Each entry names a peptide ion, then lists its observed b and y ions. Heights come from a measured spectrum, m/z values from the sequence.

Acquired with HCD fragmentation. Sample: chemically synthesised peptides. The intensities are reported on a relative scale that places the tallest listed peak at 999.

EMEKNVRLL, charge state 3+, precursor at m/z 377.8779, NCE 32
132.102	220	y1
245.186	100	y2
261.090	50	b2
371.750	150	y6²⁺
401.287	989	y3
436.272	20	y7²⁺
500.355	779	y4
501.792	40	y8²⁺
614.398	999	y5
742.493	160	y6
871.536	60	y7

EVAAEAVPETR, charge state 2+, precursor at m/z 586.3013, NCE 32
175.119	50	y1
229.118	260	b2
276.167	230	y2
300.155	190	b3
371.193	80	b4
405.209	20	y3
500.235	40	b5
502.262	999	y4
571.272	50	b6
601.330	300	y5
672.367	599	y6
801.410	440	y7
872.447	340	y8
943.484	490	y9

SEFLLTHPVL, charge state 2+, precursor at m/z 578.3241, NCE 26
132.102	60	y1
217.082	999	b2
231.170	10	y2
328.223	310	y3
364.150	669	b3
396.753	10	y7²⁺
465.282	250	y4
470.287	190	y8²⁺
477.234	210	b4
512.777	20	b9²⁺
566.330	450	y5
590.318	60	b5
679.414	929	y6
691.366	30	b6
792.498	619	y7
828.425	50	b7
925.478	10	b8
939.566	829	y8
1024.546	60	b9
1068.609	10	y9

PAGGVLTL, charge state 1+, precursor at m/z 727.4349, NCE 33
169.097	110	b2
226.119	130	b3
233.150	50	y2
283.140	619	b4
346.234	30	y3
382.208	999	b5
495.293	380	b6
596.340	110	b7

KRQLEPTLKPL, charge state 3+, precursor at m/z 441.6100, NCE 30
132.102	60	y1
207.135	20	b3²⁺
229.155	999	y2
263.677	100	b4²⁺
285.203	40	b2
328.198	599	b5²⁺
334.721	889	y6²⁺
357.250	130	y3
376.724	130	b6²⁺
413.262	100	b3
427.248	110	b7²⁺
470.334	70	y4
483.790	130	b8²⁺
526.346	100	b4
547.838	150	b9²⁺
571.381	130	y5
655.389	579	b5
668.434	559	y6
853.489	30	b7
966.573	150	b8

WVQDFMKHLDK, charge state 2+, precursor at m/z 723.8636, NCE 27
147.113	192	y1
262.140	461	y2
286.155	538	b2
375.224	192	y3
414.214	173	b3
512.283	461	y4
529.241	115	b4
581.290	999	y9²⁺
593.297	115	b9²⁺
630.824	557	y10²⁺
640.378	230	y5
650.811	480	b10²⁺
771.418	135	y6
918.487	230	y7
1033.514	557	y8
1161.572	922	y9
1185.587	230	b9
1300.614	115	b10